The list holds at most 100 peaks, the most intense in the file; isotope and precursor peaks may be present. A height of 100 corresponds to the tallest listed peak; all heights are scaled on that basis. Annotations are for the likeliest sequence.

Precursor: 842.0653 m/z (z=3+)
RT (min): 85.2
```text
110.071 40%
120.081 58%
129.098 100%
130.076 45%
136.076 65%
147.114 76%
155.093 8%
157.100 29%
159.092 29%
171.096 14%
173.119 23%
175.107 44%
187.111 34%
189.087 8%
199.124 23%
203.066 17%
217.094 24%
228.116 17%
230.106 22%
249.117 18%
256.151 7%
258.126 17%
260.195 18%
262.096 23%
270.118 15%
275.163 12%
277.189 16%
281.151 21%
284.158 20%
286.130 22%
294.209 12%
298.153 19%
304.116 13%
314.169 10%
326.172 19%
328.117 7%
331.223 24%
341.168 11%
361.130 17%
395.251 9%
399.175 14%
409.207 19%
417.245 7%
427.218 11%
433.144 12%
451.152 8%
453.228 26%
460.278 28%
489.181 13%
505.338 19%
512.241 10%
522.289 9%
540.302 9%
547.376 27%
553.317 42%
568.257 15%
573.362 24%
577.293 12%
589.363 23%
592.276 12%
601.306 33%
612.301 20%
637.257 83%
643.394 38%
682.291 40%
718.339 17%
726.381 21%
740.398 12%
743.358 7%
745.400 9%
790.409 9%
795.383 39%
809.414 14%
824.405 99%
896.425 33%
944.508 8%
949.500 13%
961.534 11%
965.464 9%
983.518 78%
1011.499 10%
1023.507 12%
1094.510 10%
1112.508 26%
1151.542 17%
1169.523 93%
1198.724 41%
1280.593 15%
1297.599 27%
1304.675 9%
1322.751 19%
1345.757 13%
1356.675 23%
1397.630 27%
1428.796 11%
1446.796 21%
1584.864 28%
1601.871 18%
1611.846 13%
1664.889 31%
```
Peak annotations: 1169.523: y10, 120.081: F immonium, 682.291: y5, 795.383: y6, 896.425: y7, 1297.599: y11, 453.228: y3, 1112.508: y9, 726.381: b7, 568.257: y4, 1094.510: y9-H2O, 512.241: b5, 965.464: y8-H2O
ID: ADPDITLAESLTQGESTLNDMFR - 90%
Precursor error: -2.3 ppm | Share of listed intensity explained: 17% | Bond coverage: 10 of 22 | Termini: one end was not made by the enzyme | Order not fixed by the main ion series: A1-I5, T6-L7, A8-T12, E15-S16, M21-R23

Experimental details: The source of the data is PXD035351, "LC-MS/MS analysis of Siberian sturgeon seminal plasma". Sample origin: Acipenser baerii. Sample conditions: material: seminal plasma; treatment: LH-RH injection. Proteolytic enzyme: trypsin. The experiment used Orbitrap Exploris 480 as its mass spectrometer.